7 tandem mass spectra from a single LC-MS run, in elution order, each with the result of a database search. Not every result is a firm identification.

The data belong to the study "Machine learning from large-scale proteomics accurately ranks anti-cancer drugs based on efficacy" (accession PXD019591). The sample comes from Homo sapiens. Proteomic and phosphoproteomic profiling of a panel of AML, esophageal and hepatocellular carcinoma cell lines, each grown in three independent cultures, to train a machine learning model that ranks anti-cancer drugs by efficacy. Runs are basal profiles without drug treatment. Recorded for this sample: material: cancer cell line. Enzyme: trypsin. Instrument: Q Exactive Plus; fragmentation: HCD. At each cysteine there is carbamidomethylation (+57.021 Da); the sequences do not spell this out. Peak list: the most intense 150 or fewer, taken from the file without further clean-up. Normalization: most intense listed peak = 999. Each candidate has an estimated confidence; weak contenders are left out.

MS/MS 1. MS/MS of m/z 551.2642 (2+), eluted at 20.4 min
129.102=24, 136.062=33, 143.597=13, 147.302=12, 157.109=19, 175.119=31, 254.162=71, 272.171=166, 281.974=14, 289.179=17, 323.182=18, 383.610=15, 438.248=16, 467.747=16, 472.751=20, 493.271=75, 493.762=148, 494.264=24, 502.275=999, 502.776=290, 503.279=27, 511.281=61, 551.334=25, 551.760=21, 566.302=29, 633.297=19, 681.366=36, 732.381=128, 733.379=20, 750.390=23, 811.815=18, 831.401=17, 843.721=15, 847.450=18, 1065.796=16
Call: RPS(+79.97)PQPSPR (about even, 55%) / RPSPQPS(+79.97)PR (about even, 45%)
Peak annotations under the best match: {"157.11": "y1-H2O+", "175.12": "y1+", "254.16": "b2+", "272.17": "y2+", "323.18": "b3-H3PO4+", "438.25": "y4-H2O+", "502.28": "p-H3PO4++", "502.78": "p-H3PO4++ 13C", "503.28": "p-H3PO4++ 13C2", "566.30": "y5-H2O+", "681.37": "y6+", "732.38": "b7-H3PO4+", "733.38": "b7-H3PO4+ 13C", "750.39": "y7-H3PO4+", "847.45": "y8-H3PO4+"}

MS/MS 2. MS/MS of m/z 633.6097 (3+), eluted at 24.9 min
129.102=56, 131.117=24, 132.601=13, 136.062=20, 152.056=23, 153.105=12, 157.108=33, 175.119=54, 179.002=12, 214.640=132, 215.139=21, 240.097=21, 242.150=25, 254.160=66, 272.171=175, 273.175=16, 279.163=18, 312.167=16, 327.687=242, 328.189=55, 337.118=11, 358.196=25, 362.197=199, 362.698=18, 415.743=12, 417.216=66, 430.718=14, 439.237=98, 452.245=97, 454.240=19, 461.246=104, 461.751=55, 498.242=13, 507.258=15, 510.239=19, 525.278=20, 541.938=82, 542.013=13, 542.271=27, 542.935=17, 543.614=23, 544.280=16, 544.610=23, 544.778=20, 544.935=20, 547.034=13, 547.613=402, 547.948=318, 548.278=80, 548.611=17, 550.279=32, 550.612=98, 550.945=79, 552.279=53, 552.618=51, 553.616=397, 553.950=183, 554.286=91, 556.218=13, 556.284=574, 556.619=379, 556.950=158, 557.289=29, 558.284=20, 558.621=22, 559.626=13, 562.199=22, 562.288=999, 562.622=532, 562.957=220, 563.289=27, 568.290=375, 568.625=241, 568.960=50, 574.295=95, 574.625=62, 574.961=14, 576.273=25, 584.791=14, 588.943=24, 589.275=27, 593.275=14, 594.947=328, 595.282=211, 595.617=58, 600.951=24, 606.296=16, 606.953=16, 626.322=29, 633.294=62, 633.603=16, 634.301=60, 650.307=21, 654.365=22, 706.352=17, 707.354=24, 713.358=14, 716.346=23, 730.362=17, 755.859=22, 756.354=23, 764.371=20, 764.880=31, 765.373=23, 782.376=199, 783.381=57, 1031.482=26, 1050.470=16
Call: RPAEATSS(+79.97)PTS(+79.97)PERPR (highly likely, 95%)
Peak annotations: {"157.11": "y1-H2O+", "175.12": "y1+", "214.64": "y3++", "215.14": "y3++ 13C", "254.16": "b2+", "272.17": "y2+", "273.18": "y2+ 13C", "279.16": "y4++", "327.69": "y5++", "328.19": "y5++ 13C", "362.20": "y6-H3PO4++", "362.70": "y6-H3PO4++ 13C", "454.24": "b4+", "461.25": "y8-H3PO4++", "461.75": "y8-H3PO4++ 13C", "510.24": "y8++", "525.28": "b5+", "600.95": "p-H3PO4+++", "626.32": "b6+", "654.37": "y5+", "713.36": "b7+", "782.38": "b8-H3PO4+", "783.38": "b8-H3PO4+ 13C"}

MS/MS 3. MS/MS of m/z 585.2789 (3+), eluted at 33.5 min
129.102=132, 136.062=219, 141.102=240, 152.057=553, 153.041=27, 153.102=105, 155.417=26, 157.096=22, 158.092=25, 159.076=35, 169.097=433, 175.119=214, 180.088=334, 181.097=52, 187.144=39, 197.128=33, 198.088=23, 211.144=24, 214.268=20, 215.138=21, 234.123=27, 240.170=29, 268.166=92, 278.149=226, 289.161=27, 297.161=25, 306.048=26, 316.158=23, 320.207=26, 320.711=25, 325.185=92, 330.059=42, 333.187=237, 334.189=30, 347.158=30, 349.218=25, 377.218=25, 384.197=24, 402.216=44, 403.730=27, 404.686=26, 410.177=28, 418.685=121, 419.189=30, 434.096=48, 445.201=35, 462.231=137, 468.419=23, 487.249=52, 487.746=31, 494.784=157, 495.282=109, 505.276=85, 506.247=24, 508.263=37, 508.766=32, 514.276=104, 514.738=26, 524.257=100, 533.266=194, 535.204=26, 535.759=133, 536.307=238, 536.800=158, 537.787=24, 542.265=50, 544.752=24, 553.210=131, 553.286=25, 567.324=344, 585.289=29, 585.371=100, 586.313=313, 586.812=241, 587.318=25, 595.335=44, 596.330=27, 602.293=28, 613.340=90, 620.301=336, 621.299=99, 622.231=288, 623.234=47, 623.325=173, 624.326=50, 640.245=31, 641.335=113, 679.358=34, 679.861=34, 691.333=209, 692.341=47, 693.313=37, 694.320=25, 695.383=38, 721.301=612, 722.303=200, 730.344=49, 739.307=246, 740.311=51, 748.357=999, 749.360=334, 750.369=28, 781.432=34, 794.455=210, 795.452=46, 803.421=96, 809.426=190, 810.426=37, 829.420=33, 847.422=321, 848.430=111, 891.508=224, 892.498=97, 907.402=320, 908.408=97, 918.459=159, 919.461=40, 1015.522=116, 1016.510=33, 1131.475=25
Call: RAS(+79.97)SASVPAVGASAEGTR (highly likely, 90%) / RASS(+79.97)ASVPAVGASAEGTR (less likely, 10%)
Peak annotations under the best match: {"129.10": "internal VG-CO", "141.10": "internal PA-CO", "157.10": "internal VG", "158.09": "y1-NH3+", "159.08": "internal SA", "169.10": "internal PA", "175.12": "y1+", "197.13": "internal VP", "268.17": "internal VPA", "297.16": "b3-H3PO4+", "316.16": "y3-NH3+", "325.19": "internal PAVG", "333.19": "y3+", "334.19": "y3+ 13C", "384.20": "b4-H3PO4+", "410.18": "b8-NH3++", "418.69": "b8++", "419.19": "b8++ 13C", "445.20": "y4-NH3+", "462.23": "y4+", "508.26": "y11++", "508.77": "y11++ 13C", "533.27": "y5+", "535.20": "b5-H2O+", "542.27": "b6-H3PO4+", "553.21": "b5+", "602.29": "y6-H2O+", "620.30": "y6+", "621.30": "y6+ 13C", "622.23": "b6-H2O+", "623.23": "b6-H2O+ 13C", "640.25": "b6+", "641.34": "b7-H3PO4+", "691.33": "y7+", "692.34": "y7+ 13C", "721.30": "b7-H2O+", "722.30": "b7-H2O+ 13C", "730.34": "y8-H2O+", "739.31": "b7+", "740.31": "b7+ 13C", "748.36": "y8+", "749.36": "y8+ 13C", "750.37": "y8+ 13C2", "809.43": "b9-H3PO4+", "810.43": "b9-H3PO4+ 13C", "829.42": "y9-H2O+", "847.42": "y9+", "848.43": "y9+ 13C", "907.40": "b9+", "908.41": "b9+ 13C", "918.46": "y10+", "919.46": "y10+ 13C", "1015.52": "y11+"}

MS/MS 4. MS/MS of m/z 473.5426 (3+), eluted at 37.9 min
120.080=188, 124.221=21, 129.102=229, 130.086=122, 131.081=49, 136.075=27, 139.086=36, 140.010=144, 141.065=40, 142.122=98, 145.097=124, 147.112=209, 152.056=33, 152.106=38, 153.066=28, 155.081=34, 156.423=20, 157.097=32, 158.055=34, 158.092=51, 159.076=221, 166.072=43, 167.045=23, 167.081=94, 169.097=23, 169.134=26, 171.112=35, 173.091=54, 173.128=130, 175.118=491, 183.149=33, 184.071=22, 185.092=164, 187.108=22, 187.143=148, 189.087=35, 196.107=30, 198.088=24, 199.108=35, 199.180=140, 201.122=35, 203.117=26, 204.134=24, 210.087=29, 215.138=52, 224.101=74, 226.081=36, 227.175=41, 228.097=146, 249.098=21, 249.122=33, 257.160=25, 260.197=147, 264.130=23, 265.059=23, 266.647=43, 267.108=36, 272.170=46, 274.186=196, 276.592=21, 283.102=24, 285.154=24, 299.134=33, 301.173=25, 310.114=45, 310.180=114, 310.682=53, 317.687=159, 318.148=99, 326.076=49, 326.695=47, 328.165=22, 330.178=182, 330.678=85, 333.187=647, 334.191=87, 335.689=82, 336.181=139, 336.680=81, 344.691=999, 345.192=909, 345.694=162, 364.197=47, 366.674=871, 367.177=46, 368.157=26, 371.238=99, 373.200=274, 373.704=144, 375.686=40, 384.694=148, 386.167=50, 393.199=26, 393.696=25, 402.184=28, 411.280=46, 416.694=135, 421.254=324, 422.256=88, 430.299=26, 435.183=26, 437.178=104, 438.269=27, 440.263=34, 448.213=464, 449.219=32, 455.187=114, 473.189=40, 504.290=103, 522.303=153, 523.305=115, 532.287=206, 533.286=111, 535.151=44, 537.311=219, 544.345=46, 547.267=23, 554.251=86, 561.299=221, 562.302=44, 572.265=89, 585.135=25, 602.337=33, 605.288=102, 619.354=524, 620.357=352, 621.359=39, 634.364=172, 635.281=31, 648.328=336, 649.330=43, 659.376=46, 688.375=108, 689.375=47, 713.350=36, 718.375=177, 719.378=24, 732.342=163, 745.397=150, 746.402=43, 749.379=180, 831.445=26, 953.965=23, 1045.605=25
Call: TAS(+79.97)GSSVTSLDGTR (about even, 45%) / TASGS(+79.97)SVTSLDGTR (less likely, 30%) / TASGSS(+79.97)VTSLDGTR (less likely, 20%)
Peak annotations under the best match: {"145.10": "a2+", "155.08": "b2-H2O+", "158.09": "y1-NH3+", "173.09": "b2+", "175.12": "y1+", "299.13": "b4-H3PO4+", "333.19": "y3+", "334.19": "y3+ 13C", "366.67": "y7-NH3++", "367.18": "y7-NH3++ 13C", "386.17": "b5-H3PO4+", "448.21": "y4+", "449.22": "y4+ 13C", "561.30": "y5+", "562.30": "y5+ 13C", "572.27": "b7-H3PO4+", "648.33": "y6+", "649.33": "y6+ 13C", "749.38": "y7+"}

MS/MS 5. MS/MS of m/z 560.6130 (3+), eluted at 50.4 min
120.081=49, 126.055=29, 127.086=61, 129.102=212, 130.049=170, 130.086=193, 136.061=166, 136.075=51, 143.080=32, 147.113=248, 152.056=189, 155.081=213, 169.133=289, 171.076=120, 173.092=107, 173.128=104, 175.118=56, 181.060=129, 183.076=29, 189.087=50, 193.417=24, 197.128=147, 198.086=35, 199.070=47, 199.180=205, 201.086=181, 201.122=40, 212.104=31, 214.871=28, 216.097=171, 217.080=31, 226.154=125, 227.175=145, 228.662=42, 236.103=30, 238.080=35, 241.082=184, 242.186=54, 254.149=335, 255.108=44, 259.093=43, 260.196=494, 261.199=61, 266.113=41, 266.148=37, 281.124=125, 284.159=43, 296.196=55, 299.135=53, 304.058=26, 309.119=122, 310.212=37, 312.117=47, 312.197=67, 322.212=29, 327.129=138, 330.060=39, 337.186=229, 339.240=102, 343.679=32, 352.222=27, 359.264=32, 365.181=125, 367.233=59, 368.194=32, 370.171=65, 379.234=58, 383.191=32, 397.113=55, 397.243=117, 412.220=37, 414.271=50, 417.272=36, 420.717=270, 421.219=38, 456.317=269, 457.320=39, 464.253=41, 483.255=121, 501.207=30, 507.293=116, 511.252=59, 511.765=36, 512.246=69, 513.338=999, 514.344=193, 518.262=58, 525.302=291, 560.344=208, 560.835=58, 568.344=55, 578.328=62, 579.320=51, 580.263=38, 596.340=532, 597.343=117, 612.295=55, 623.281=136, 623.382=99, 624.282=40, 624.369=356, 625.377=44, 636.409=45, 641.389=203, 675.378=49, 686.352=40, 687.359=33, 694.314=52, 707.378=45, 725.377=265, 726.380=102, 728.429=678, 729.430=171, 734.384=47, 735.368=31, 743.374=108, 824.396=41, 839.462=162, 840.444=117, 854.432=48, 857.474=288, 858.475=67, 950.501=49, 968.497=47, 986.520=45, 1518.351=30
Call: LLS(+79.97)TQAEESQGPVLK (more likely than not, 75%) / LLST(+79.97)QAEESQGPVLK (less likely, 20%)
Peak annotations under the best match: {"127.09": "internal GP-CO", "129.10": "y1-H2O+", "130.09": "y1-NH3+", "147.11": "y1+", "155.08": "internal GP", "169.13": "internal PV-CO", "173.09": "internal AE-CO", "183.08": "internal AE-H2O", "189.09": "internal ES-CO", "197.13": "internal PV", "198.09": "internal SQ-H2O", "199.07": "internal ES-H2O", "199.18": "a2+", "201.09": "internal AE", "216.10": "internal SQ", "217.08": "internal ES", "227.18": "b2+", "228.66": "y4++", "241.08": "internal EE-H2O", "242.19": "y2-H2O+", "254.15": "internal GPV", "259.09": "internal EE", "260.20": "y2+", "261.20": "y2+ 13C", "296.20": "b3-H3PO4+", "310.21": "internal PVL", "359.26": "y3+", "367.23": "internal GPVL", "370.17": "internal SQGP", "397.11": "internal S(+79.97)TQ", "397.24": "b4-H3PO4+", "456.32": "y4+", "457.32": "y4+ 13C", "513.34": "y5+", "514.34": "y5+ 13C", "525.30": "b5-H3PO4+", "596.34": "b6-H3PO4+", "597.34": "b6-H3PO4+ 13C", "623.28": "b5+", "624.28": "b5+ 13C", "624.37": "y6-NH3+", "625.38": "y6-NH3+ 13C", "641.39": "y6+", "694.31": "b6+", "725.38": "b7-H3PO4+", "726.38": "b7-H3PO4+ 13C", "728.43": "y7+", "729.43": "y7+ 13C", "839.46": "y8-H2O+", "840.44": "y8-NH3+", "854.43": "b8-H3PO4+", "857.47": "y8+", "858.48": "y8+ 13C", "968.50": "y9-H2O+", "986.52": "y9+"}

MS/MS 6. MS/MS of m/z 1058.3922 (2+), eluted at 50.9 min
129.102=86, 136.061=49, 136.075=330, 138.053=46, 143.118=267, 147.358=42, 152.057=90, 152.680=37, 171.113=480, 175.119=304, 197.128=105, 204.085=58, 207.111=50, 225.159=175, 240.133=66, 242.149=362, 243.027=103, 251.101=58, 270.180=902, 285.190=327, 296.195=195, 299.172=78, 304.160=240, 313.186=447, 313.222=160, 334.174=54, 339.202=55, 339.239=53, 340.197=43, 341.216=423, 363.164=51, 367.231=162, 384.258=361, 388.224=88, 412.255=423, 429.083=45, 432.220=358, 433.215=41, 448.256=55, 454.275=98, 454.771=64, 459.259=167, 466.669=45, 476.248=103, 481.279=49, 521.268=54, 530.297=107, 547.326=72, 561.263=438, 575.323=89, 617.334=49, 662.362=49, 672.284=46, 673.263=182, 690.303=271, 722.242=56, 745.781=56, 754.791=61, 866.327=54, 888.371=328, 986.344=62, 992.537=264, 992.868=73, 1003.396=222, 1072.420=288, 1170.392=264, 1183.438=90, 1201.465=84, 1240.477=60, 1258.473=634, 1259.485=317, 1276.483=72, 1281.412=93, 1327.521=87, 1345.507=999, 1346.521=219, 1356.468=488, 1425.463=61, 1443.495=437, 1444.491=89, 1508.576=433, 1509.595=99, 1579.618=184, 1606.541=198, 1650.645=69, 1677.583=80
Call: GLVAAYSGES(+79.97)DS(+79.97)EEEQER (highly likely, 95%)
Peak annotations: {"136.08": "Imm-Y", "143.12": "a2+", "171.11": "b2+", "175.12": "y1+", "242.15": "internal VAA", "251.10": "internal YS", "270.18": "b3+", "304.16": "y2+", "313.22": "a4+", "341.22": "b4+", "384.26": "a5+", "412.26": "b5+", "432.22": "y3+", "547.33": "a6+", "561.26": "y4+", "575.32": "b6+", "690.30": "y5+", "722.24": "y12-H3PO4++", "888.37": "y7-H3PO4+", "986.34": "y7+", "1003.40": "y8-H3PO4+", "1170.39": "y9-H3PO4+", "1356.47": "y11-H3PO4+", "1443.50": "y12-H3PO4+", "1444.49": "y12-H3PO4+ 13C", "1606.54": "y13-H3PO4+", "1677.58": "y14-H3PO4+"}

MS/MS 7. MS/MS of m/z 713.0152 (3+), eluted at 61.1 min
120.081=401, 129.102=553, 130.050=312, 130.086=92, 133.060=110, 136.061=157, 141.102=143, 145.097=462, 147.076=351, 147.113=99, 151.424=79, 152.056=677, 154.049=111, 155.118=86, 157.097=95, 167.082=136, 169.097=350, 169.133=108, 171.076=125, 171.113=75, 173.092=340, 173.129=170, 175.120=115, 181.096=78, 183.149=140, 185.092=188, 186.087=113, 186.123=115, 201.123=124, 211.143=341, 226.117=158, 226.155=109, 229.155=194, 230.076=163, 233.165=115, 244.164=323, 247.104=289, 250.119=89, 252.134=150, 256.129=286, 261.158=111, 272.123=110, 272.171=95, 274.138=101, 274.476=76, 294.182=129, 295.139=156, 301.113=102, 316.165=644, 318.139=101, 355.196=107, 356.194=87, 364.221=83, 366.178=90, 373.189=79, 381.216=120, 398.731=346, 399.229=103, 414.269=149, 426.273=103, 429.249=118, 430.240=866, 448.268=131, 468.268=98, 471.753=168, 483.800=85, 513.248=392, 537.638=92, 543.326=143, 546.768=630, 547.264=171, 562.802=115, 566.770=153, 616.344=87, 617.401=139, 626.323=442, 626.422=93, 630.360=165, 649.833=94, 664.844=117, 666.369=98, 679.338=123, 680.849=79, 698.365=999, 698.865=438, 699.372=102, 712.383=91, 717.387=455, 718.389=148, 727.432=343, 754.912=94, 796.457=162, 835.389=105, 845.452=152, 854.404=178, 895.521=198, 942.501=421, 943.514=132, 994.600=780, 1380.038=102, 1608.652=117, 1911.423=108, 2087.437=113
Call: GGTPAFLPSSLS(+79.97)PQSSLPASR (more likely than not, 80%) / GGTPAFLPSS(+79.97)LSPQSSLPASR (less likely, 15%)
Peak annotations under the best match: {"120.08": "Imm-F", "175.12": "y1+", "256.13": "internal GTP", "272.12": "internal PSS", "272.17": "y5++", "295.14": "b4-H2O+", "316.17": "y3-NH3+", "366.18": "b5-H2O+", "429.25": "internal PAFL", "430.24": "y4+", "471.75": "y9++", "513.25": "b6-H2O+", "543.33": "y5+", "562.80": "y11-H3PO4++", "626.32": "b7-H2O+", "630.36": "y6+", "649.83": "y13-H3PO4++", "698.37": "y14-H3PO4++", "698.87": "y14-H3PO4++ 13C", "699.37": "y14-H3PO4++ 13C2", "717.39": "y7+", "718.39": "y7+ 13C", "754.91": "y15-H3PO4++", "845.45": "y8+", "942.50": "y9+"}